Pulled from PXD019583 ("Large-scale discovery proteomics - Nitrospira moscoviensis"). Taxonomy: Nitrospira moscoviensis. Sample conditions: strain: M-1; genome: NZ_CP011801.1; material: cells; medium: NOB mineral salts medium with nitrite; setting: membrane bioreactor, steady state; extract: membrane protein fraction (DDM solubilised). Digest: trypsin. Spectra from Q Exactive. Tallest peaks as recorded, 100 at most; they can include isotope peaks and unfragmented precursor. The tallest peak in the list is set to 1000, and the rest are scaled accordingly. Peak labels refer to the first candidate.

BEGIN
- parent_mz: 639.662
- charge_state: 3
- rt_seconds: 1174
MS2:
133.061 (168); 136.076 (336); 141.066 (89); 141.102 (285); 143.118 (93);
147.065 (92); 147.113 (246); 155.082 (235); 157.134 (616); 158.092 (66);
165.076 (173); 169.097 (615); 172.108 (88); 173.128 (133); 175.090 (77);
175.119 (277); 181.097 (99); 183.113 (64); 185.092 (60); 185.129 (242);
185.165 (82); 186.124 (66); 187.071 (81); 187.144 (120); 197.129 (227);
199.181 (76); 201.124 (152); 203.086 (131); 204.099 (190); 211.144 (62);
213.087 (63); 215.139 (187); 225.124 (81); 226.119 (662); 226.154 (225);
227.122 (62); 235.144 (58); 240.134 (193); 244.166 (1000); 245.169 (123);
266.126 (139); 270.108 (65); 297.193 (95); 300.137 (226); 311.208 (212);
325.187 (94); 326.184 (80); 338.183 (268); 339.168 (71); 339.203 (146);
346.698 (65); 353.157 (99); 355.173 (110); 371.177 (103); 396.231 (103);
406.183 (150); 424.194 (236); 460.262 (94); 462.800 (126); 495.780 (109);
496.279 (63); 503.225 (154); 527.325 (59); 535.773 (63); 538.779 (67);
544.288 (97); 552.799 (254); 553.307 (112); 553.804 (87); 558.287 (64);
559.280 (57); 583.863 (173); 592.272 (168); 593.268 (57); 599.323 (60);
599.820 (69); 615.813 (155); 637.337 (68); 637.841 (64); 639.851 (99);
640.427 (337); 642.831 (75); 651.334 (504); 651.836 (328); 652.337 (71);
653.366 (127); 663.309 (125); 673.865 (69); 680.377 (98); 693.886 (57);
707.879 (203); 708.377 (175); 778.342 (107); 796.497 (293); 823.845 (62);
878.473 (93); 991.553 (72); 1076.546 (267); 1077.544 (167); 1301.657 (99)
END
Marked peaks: y2 = 133.061; y3 = 204.099; y5 = 406.183; y6 = 503.225; b3 = 266.126; b4 = 353.157; b5 = 424.194; b7 = 592.272; b12 = 1076.546; b12^2 = 538.779; b14^2 = 615.813; b15 = 1301.657; b15^2 = 651.334; b16^2 = 707.879; b15-NH3^2 = 642.831; b15^2 isotope = 651.836; b15^2 2nd isotope = 652.337; b16^2 isotope = 708.377; b12 isotope = 1077.544
ID: AGHSAPAKGDLAPGAIPAMAGG
Match confidence: 0.99
Modifications: none
Chemical formula: C82H133N25O26S
Calculated mass: 1915.9574 Da
Cleavages seen: 11 of 21
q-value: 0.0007
Protein: Uncharacterized protein (NITMOv2_0737, A0A0K2G889)
Species: Nitrospira moscoviensis
Neutral mass: 1915.964 Da
Termini: one end was not made by the enzyme
Residues whose order the peaks leave open: A1-H3, P6-A7, K8-A12, P13-G14, A18-M19